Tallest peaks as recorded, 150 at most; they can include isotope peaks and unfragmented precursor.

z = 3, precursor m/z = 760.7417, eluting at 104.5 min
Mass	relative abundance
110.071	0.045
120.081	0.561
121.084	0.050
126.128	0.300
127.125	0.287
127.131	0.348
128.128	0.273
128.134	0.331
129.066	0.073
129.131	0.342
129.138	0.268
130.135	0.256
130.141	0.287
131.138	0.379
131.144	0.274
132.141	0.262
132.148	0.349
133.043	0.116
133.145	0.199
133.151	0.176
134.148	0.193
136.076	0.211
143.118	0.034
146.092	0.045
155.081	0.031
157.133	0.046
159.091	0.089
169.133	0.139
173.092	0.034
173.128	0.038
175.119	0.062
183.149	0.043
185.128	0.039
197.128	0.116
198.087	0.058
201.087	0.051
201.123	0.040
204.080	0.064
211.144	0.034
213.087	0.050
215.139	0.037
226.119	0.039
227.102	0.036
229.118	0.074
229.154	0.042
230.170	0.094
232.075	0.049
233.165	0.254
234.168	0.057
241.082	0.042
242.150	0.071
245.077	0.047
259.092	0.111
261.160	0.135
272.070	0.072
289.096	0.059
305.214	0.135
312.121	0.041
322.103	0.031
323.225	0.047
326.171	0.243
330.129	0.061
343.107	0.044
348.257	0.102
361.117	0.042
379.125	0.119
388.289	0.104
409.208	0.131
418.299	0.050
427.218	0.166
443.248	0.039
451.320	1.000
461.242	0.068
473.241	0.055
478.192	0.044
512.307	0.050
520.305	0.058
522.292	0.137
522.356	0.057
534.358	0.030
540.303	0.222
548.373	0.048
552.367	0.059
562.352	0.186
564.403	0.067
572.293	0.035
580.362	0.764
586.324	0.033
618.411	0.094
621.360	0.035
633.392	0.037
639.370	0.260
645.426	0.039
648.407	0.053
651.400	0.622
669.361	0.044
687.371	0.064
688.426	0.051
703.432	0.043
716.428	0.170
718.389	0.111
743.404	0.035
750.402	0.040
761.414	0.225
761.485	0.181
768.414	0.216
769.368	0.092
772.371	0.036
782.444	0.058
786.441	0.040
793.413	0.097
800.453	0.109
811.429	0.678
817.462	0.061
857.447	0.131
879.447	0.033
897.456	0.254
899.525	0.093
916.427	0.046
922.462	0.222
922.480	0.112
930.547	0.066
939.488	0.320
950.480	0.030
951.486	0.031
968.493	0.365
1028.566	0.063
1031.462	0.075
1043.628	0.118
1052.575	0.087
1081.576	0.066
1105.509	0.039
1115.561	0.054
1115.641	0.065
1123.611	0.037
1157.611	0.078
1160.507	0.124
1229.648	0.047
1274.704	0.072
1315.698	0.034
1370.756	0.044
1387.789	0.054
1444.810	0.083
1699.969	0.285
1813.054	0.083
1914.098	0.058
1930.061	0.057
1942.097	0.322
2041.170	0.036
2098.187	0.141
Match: IFPVETLVEEAIQC(+57.02)AEK(+304.21) (99%)
Formula: C96[13C]7H167N21[15N]2O32S
Calculated mass: 2279.2044 Da
Mass error: -0.5 ppm
Bond coverage: 13 of 16
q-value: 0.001
Protein match: Enoyl-CoA hydratase, mitochondrial (Echs1, P14604)
Location: 212-228
Taxon: Rattus norvegicus
Measured neutral mass: 2279.203 Da
Residues whose order the peaks leave open: I1-F2, P3-E5
Peak assignments: y1 (451.320); y2 (580.362); y3 (651.400); y4 (811.429); y5 (939.488); y6 (1052.575); y7 (1123.611); b2 (261.160); b5 (586.324); b6 (687.371); b7 (800.453); b8 (899.525); b9 (1028.566); b10 (1157.611); y2-H2O (562.352); y3-H2O (633.392); y4-H2O (793.413); y5-NH3 (922.462); y5-H2O++ (461.242); b6-H2O (669.361); b7-H2O (782.444); a2 (233.165); int. AI-CO (157.133); int. PV-CO (169.133); int. EA-CO (173.092); int. AI (185.128); int. PV (197.128); int. EA (201.087); int. VE-CO (201.123); int. C(+57.02)A-CO (204.080); int. TL (215.139); int. VE (229.118); int. C(+57.02)A (232.075); int. EE-H2O (241.082); int. IQ (242.150); int. EE (259.092); int. QC(+57.02) (289.096); int. EEA-H2O (312.121); int. PVE (326.171); int. EEA (330.129); int. C(+57.02)AE-H2O (343.107); int. C(+57.02)AE (361.117); int. PVET (427.218); int. VETL (443.248); int. FPVE (473.241); int. PVETL (540.303); int. PVETLV (639.370); imm. F (120.081); imm. C(cam) (133.043); whole tag (305.214); reporter (126.128); reporter (127.125); reporter (127.131); reporter (128.128); reporter (128.134); reporter (129.131); reporter (129.138); reporter (130.135); reporter (130.141); reporter (131.138); reporter (131.144); reporter (132.141); reporter (132.148); reporter (133.145); reporter (133.151); reporter (134.148); imm. F isotope (121.084); a2 isotope (234.168)

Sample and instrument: Sample: Rattus norvegicus. Recorded for this sample: material: hippocampus; time: young adult (8 weeks old at start); tmt mix: ethanol gavage and water gavage rats; fraction: 21. Digestion: trypsin. Mass spectrometer used: Q Exactive HF.